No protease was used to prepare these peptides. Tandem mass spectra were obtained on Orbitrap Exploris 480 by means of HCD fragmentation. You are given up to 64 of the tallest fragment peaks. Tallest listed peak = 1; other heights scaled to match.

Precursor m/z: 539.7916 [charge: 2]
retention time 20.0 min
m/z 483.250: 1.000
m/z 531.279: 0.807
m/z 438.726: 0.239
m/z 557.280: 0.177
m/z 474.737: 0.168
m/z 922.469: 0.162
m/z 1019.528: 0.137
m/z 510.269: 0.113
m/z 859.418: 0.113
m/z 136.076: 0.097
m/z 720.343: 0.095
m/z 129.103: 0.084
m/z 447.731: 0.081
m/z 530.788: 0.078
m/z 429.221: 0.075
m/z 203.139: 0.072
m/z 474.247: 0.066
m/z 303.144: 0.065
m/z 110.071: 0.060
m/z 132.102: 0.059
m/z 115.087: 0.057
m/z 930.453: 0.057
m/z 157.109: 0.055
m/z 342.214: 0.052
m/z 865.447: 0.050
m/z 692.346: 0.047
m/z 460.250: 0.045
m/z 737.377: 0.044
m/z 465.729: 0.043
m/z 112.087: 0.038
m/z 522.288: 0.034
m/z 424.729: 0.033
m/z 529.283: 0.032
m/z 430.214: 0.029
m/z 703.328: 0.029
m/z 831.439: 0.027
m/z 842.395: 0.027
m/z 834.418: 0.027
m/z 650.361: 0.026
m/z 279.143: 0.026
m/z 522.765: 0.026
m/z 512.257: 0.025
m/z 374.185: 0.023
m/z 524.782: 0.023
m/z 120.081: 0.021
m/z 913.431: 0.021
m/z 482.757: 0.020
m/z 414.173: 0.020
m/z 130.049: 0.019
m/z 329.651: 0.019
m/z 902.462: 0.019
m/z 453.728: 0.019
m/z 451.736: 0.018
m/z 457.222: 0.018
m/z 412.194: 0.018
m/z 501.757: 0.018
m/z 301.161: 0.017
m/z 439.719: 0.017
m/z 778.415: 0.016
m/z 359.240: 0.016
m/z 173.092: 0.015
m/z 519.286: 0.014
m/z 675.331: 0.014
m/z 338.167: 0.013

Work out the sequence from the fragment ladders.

The precursor is at m/z 539.7916, its charge is 2+, and its neutral mass is 1077.569 Da.

The y series goes from the C-terminus, and its starting value is water plus a proton (19.018):
y1 132.102: +113.084 = L/I
y2 203.139: +71.037 = A
y3 359.240: +156.101 = R
y5 650.361: +291.121 = a gap, perhaps Q + Y
y6 778.415: +128.054 = Q
y7 865.447: +87.032 = S
y8 922.469: +57.022 = G
From the last y ion up to MH+: 156.11 = R

b ladder (N-terminus first), start = proton (1.007):
b? 301.161: +300.154 = an open gap
b? 429.221: +128.060 = Q
b? 557.280: +128.059 = Q
b? 720.343: +163.063 = Y
End of the b ladder to MH+ - H2O: 340.22 = an open gap

Assigned peptide RGSQQYRAL, theoretical mass 1077.568 Da. The steps do not tell L from I, so the letters chosen there are not shown by the ladders.

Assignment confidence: 99%
Annotation: 112.087: immonium R-17 | 132.102: y1 | 136.076: immonium Y | 203.139: y2 | 279.143: b5^2 | 301.161: b3 | 342.214: y3-17 | 359.240: y3 | 412.194: b4-17 | 429.221: b4 | 430.214: b7-17^2 | 438.726: b7^2 | 465.729: b8-17^2 | 474.247: b8^2 | 529.283: a5 | 530.788: parent-18^2 | 531.279: parent-17^2 | 557.280: b5 | 650.361: y5 | 692.346: a6 | 720.343: b6 | 778.415: y6 | 859.418: b7-17 | 865.447: y7 | 922.469: y8 | 930.453: b8-17